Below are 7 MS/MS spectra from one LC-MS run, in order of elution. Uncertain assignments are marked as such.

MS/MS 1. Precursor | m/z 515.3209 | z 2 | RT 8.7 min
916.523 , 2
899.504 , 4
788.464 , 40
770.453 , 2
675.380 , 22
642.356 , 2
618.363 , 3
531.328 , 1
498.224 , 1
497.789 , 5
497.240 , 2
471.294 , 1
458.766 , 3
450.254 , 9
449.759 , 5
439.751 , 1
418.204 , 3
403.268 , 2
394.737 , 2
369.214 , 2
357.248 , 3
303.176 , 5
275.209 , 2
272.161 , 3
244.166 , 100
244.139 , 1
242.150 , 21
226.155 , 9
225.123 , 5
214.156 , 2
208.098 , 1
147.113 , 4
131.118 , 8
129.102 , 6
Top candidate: none found
Several fragments fit a peptide of similar m/z: LQIGSQGAKK (2+, m/z 515.31): 147.113: y1, 242.150: b2, 275.209: y2, 403.268: y4, 531.328: y5, 675.380: y7, 788.464: y8, 916.523: y9

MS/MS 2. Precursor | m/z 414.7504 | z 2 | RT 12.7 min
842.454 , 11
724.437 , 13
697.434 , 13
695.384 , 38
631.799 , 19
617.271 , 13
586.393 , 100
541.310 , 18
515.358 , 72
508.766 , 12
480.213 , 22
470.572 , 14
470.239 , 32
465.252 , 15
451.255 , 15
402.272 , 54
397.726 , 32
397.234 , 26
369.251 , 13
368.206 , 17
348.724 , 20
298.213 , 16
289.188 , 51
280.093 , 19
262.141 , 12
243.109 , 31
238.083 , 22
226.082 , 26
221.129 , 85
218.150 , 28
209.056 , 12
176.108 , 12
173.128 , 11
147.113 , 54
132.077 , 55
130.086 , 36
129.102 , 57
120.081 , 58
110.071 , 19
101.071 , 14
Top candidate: NQLNLVK
Conf.: 55%
Other contenders: none of these (prob. 45%)
Fragment ions: 101.071: imm Q, 129.102: y1-H2O, 130.086: y1-NH3, 147.113: y1, 226.082: b2-NH3, 243.109: b2, 470.239: b4, 586.393: y5, 697.434: y6-NH3

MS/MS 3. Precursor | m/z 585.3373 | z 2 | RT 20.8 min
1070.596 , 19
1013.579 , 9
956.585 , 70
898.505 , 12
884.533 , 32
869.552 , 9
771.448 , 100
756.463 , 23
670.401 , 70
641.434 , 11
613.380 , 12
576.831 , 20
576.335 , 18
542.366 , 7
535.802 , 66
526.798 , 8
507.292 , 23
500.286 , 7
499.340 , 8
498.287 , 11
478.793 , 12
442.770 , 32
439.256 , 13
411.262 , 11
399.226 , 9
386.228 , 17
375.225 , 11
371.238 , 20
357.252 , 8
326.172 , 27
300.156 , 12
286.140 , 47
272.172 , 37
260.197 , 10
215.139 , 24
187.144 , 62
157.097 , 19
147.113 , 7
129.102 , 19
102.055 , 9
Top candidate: no reliable match

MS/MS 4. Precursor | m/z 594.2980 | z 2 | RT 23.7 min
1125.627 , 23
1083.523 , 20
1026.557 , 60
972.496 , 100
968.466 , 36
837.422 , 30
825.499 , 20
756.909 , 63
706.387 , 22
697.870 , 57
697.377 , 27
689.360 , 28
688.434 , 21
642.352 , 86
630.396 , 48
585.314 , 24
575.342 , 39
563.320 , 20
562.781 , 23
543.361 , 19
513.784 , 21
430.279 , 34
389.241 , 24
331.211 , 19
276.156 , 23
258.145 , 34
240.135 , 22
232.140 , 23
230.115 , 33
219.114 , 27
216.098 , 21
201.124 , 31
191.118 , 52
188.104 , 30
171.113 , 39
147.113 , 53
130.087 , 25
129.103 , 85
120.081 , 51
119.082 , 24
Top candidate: TNEKNPDELK
Conf.: 30%
Other contenders: none of these (prob. 70%)
Fragment ions: 129.103: y1-H2O, 130.087: y1-NH3, 147.113: y1, 188.104: a2, 216.098: b2, 389.241: y3, 972.496: y8

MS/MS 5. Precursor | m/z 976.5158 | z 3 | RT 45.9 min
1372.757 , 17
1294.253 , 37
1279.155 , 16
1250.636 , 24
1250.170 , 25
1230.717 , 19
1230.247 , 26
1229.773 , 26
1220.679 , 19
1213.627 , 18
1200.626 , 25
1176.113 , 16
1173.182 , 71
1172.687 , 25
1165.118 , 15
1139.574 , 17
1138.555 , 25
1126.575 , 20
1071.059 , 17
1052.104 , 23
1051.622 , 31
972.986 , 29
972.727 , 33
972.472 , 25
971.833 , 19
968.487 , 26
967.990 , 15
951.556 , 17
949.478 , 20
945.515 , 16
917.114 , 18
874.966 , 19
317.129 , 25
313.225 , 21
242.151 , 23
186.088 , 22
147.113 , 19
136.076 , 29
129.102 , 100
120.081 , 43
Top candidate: ANMIVASTHNVPTMEKAIQQAAEVVFK
Conf.: 35%
Other contenders: none of these (prob. 65%)
Fragment ions: 120.081: imm F, 129.102: y1-H2O, 147.113: y1, 186.088: b2, 317.129: b3, 1138.555: b11

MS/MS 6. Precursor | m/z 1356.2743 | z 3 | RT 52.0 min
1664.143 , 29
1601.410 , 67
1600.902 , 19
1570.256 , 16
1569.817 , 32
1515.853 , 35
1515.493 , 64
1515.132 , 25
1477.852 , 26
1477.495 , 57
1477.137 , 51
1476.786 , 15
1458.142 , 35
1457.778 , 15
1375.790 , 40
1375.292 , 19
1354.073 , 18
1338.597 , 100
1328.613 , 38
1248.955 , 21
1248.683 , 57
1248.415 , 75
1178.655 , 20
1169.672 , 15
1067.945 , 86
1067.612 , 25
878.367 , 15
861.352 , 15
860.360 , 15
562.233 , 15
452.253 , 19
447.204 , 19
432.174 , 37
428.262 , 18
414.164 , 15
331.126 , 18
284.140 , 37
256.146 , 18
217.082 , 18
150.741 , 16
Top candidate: unidentified

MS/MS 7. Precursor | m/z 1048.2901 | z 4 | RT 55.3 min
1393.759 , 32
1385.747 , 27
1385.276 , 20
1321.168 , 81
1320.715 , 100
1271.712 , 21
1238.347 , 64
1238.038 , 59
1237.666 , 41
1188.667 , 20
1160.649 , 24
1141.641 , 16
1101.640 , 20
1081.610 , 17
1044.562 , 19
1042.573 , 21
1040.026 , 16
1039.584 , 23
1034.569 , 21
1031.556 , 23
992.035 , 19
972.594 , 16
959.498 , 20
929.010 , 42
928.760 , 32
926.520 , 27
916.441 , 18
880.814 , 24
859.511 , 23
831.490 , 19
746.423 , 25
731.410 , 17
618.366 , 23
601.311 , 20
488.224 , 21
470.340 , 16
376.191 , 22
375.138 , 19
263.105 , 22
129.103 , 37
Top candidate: unassigned

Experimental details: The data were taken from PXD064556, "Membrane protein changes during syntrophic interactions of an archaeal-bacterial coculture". Species listed for the study: Nitratidesulfovibrio vulgaris str. Hildenborough and Methanococcus maripaludis S2. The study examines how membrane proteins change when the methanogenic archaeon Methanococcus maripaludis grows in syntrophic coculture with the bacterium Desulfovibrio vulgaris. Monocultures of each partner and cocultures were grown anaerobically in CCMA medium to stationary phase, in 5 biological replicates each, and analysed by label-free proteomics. Conditions of this sample: treatment: monoculture; material: whole cells; medium: CCMA medium, anaerobic, 37 °C; time: stationary phase. Protease used: trypsin. Tandem mass spectra were obtained on Orbitrap Exploris 480 by means of HCD fragmentation.